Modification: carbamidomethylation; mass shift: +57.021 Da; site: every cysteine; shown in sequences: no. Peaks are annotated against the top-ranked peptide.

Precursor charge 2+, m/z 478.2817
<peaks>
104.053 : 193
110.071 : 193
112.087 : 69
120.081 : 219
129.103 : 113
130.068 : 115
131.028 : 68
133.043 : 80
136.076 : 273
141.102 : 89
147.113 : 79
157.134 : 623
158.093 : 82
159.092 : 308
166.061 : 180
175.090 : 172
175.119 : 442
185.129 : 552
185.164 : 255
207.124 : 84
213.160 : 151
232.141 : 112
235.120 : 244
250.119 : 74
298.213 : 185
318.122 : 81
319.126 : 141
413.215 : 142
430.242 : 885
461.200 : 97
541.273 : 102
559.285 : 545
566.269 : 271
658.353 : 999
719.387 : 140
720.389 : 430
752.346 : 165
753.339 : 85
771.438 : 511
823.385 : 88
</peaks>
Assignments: y6 (658.353), y4 (430.242), a2 (157.134), b2 (185.129), y5 (559.285), y7 (771.438), y1 (175.119), int. IV-28 (185.164), b3 (298.213), int. IV (213.160), y4-17 (413.215), y5-18 (541.273), y1-17 (158.093), imm. R-17 (112.087)
Peptide: ALIVEPASR (very strong)
Modifications: none | Elemental formula: C42H74N12O13 | Share of listed intensity explained: 58% | Backbone bonds with an ion: 5 of 8 | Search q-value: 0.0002 | Observed mass: 954.549 Da

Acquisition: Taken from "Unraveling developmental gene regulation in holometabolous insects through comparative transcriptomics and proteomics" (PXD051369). The sample originates from Bombyx mori. Recorded for this sample: material: whole animal; time: egg, freshly laid (white); stage: egg. Proteolytic enzyme: trypsin. The mass spectrometer used was Orbitrap Exploris 480, with HCD as the fragmentation method.